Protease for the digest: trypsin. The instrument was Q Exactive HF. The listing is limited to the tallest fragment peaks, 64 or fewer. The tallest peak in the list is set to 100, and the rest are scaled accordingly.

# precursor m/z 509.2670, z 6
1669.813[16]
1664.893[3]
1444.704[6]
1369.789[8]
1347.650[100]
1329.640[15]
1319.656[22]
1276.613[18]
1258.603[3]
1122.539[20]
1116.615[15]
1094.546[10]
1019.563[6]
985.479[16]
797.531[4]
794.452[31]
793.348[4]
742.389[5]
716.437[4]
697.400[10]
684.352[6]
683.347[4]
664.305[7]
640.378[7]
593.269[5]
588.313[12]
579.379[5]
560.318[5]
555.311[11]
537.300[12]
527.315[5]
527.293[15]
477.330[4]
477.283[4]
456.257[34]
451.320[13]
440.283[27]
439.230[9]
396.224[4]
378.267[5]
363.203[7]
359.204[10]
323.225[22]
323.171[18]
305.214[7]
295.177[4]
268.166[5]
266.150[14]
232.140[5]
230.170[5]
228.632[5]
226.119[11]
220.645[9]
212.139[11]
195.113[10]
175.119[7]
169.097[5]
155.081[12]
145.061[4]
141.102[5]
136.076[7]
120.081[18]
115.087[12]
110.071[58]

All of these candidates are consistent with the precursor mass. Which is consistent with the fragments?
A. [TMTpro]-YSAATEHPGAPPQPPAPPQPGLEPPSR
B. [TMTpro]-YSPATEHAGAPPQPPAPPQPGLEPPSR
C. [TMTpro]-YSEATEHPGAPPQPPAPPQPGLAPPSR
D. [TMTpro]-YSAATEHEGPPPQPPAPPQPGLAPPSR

(C)

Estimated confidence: very strong
Labelled peaks: 110.07: immonium H, 136.08: immonium Y, 141.10: internal AP-CO, 155.08: internal PG, 169.10: internal AP, 175.12: y1+, 195.11: internal PP, 226.12: internal PQ, 228.63: y4++, 266.15: internal APP, 268.17: internal PGL, 305.21: cleaved tag, 323.17: internal PPQ, 359.20: y3+, 363.20: internal PPAP, 396.22: internal QPGL, 439.23: y4-NH3+, 440.28: a1+, 456.26: y4+, 527.29: y5+, 527.32: a2+, 537.30: b2-H2O+, 555.31: b2+, 588.31: internal PPQPPA, 640.38: y6+, 684.35: b3+, 697.40: y7+, 794.45: y8+, 985.48: b6+, 1019.56: y10+, 1094.55: a7+, 1116.62: y11+, 1122.54: b7+, 1258.60: b9-H2O+, 1276.61: b9+, 1319.66: a10+, 1329.64: b10-H2O+, 1347.65: b10+, 1444.70: b11+, 1669.81: b13+